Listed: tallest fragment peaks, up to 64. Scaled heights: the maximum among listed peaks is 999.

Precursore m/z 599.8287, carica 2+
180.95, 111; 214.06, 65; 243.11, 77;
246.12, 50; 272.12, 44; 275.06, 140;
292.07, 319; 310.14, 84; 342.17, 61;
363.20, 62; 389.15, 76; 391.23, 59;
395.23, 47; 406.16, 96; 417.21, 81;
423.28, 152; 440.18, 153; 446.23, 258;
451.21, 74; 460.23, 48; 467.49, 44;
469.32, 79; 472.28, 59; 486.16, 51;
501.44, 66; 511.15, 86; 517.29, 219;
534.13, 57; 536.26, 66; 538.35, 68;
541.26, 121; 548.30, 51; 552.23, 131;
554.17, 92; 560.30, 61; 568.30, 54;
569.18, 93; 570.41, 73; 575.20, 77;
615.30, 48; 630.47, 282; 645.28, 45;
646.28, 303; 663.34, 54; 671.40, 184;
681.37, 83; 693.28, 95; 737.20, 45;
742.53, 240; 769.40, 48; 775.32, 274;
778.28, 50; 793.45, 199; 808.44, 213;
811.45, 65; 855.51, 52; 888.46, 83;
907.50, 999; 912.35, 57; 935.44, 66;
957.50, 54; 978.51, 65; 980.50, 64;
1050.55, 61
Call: YQNYLASIVK
Confidence in the match: confident
Runners-up: none close
PTMs: none; Chemical formula: C56H87N13O16; Matched intensity: 42%; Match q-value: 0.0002; Measured neutral mass: 1197.643 Da
Explained peaks:
180.95, 111 (n/a); 214.06, 65 (n/a); 243.11, 77 (n/a);
246.12, 50 (y2+); 272.12, 44 (n/a); 275.06, 140 (b2-NH3+);
292.07, 319 (b2+); 310.14, 84 (n/a); 342.17, 61 (y3-NH3+);
363.20, 62 (n/a); 389.15, 76 (b3-NH3+); 391.23, 59 (n/a);
395.23, 47 (n/a); 406.16, 96 (b3+); 417.21, 81 (n/a);
423.28, 152 (n/a); 440.18, 153 (n/a); 446.23, 258 (y4+);
451.21, 74 (n/a); 460.23, 48 (n/a); 467.49, 44 (n/a);
469.32, 79 (n/a); 472.28, 59 (n/a); 486.16, 51 (n/a);
501.44, 66 (n/a); 511.15, 86 (n/a); 517.29, 219 (y5+);
534.13, 57 (n/a); 536.26, 66 (n/a); 538.35, 68 (n/a);
541.26, 121 (a4+); 548.30, 51 (n/a); 552.23, 131 (b4-NH3+);
554.17, 92 (n/a); 560.30, 61 (n/a); 568.30, 54 (n/a);
569.18, 93 (b4+); 570.41, 73 (n/a); 575.20, 77 (n/a);
615.30, 48 (n/a); 630.47, 282 (y6+); 645.28, 45 (n/a);
646.28, 303 (n/a); 663.34, 54 (n/a); 671.40, 184 (n/a);
681.37, 83 (n/a); 693.28, 95 (n/a); 737.20, 45 (n/a);
742.53, 240 (n/a); 769.40, 48 (n/a); 775.32, 274 (n/a);
778.28, 50 (n/a); 793.45, 199 (y7+); 808.44, 213 (n/a);
811.45, 65 (n/a); 855.51, 52 (n/a); 888.46, 83 (n/a);
907.50, 999 (y8+); 912.35, 57 (n/a); 935.44, 66 (b8-H2O+);
957.50, 54 (n/a); 978.51, 65 (n/a); 980.50, 64 (n/a);
1050.55, 61 (n/a)

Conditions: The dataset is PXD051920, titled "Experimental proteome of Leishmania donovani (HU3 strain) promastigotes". Organism(s): Leishmania donovani. Recorded for this sample: strain: HU3; material: promastigote cells; time: mid-logarithmic growth phase; medium: RPMI with 10% fetal bovine serum and hemin. Cleaved with trypsin. What were the spectra measured on? LTQ Orbitrap Velos. Fragment m/z values are accurate only to about 0.5.